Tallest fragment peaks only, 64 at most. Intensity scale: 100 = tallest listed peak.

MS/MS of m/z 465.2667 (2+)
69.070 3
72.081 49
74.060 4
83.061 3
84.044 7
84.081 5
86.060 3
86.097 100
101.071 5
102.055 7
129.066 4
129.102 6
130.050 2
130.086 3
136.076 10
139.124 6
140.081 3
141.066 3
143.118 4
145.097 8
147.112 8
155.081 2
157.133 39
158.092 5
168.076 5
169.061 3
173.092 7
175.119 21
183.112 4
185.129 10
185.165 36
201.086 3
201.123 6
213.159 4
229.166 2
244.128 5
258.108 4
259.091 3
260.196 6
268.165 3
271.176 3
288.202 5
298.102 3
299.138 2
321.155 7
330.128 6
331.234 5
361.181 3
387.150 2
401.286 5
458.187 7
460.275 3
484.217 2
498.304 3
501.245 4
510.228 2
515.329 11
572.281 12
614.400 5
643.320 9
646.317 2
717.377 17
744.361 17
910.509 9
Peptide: QGEVNLIR with an M+1 precursor (90%); or VIGAEEALK (5%)
The fragments do not clearly separate these candidates.
Mods: none
Elemental formula: C39H69N13O13
Share of listed intensity explained: 43%
Cleavages seen: 5 of 7
Measured neutral mass: 928.519 Da (M+1 peak)
Order taken from the database: Q1-E3
Annotation, assuming the first:
- 72.081: V immonium
- 84.044: E-18 immonium
- 86.097: L/I immonium
- 101.071: a1
- 102.055: E immonium
- 158.092: a2
- 168.076: b2-18
- 169.061: b2-17
- 175.119: y1
- 271.176: y2-17
- 288.202: y2
- 298.102: b3-17
- 401.286: y3
- 498.304: y4-17
- 510.228: b5-18
- 515.329: y4
- 614.400: y5
Probably mixed in: AITAAYYR (2+, m/z 464.75): b2 185.129, y3 501.245, y4 572.281, y5 643.320, y6 744.361

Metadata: Organism: Schistosoma mansoni. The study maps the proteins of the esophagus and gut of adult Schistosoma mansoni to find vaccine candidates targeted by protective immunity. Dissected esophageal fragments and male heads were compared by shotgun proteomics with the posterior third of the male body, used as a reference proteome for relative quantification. The sample: material: male head; time: adult, 45 days after mouse infection; sex: male. The peptides result from digestion with trypsin.